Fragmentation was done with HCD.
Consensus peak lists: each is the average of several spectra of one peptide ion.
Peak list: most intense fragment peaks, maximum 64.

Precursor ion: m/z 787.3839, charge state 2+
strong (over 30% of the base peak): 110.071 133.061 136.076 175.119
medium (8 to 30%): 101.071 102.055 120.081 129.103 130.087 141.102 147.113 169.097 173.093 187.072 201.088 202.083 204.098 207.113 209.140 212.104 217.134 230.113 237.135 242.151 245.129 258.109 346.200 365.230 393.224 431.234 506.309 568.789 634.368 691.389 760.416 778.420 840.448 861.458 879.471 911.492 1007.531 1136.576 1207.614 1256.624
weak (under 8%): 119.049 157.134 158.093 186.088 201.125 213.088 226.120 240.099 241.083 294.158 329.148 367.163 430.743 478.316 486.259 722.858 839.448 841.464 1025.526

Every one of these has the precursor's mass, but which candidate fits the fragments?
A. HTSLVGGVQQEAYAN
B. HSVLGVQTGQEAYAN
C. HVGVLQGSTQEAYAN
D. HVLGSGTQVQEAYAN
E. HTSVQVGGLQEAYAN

Candidate C: HVGVLQGSTQEAYAN.

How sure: 0.99
Ions assigned:
133.061,y1+
204.098,y2+
367.163,y3+
237.135,b2+
294.158,b3+
393.224,b4+
506.309,b5+
634.368,b6+
691.389,b7+
346.200,b7++
778.420,b8+
879.471,b9+
1007.531,b10+
1136.576,b11+
568.789,b11++
1207.614,b12+
186.088,y2-H2O+
187.072,y2-NH3+
760.416,b8-H2O+
861.458,b9-H2O+
431.234,b9-H2O++
209.140,a2+
365.230,a4+
478.316,a5+
173.093,internal EA-CO
201.088,internal EA
212.104,internal TQ-H2O
230.113,internal TQ
240.099,internal QE-H2O
242.151,internal LQ
258.109,internal QE
329.148,internal QEA
101.071,Q immonium
102.055,E immonium
110.071,H immonium
136.076,Y immonium